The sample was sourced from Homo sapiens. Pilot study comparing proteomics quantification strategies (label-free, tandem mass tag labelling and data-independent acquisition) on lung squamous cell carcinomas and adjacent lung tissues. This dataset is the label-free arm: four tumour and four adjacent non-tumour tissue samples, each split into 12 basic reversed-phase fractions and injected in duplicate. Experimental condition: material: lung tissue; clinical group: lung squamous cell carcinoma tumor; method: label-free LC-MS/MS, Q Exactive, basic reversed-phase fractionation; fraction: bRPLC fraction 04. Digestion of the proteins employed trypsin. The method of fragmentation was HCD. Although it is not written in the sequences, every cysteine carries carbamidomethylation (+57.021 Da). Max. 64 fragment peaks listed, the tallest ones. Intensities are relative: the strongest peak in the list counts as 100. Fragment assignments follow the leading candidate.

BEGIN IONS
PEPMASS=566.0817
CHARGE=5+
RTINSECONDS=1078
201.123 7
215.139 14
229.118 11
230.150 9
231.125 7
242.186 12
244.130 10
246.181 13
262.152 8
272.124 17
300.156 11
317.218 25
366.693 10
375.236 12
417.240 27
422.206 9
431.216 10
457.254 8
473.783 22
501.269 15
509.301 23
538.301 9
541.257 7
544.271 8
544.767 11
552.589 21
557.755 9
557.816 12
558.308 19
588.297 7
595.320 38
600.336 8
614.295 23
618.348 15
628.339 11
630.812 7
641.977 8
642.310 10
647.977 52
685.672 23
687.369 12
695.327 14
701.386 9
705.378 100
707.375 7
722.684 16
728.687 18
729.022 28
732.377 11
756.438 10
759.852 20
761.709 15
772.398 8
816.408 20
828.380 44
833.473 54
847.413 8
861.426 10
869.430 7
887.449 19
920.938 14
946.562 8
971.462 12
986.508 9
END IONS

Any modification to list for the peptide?
Yes: carbamylation on the N-terminus.

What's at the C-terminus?
Arginine, i.e. R.

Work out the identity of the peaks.
y2 262.152, y3 375.236, y4 538.301, y5 595.320, y6 732.377, y6²⁺ 366.693, y7 861.426, y7²⁺ 431.216, y10²⁺ 630.812, y11²⁺ 695.327, y12²⁺ 759.852, y13²⁺ 828.380, y13³⁺ 552.589, y15²⁺ 920.938, y15³⁺ 614.295, y16²⁺ 971.462, y16³⁺ 647.977, y17³⁺ 685.672, y18³⁺ 728.687, y19³⁺ 761.709, b5 544.271, b9 986.508, y7-H2O²⁺ 422.206, int(DGV) 272.124, y18³⁺ M+1 729.022

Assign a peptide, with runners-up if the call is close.
(+43.01)-TKDGVVEITGKHEERQDEHGYISR
Reliability: 0.99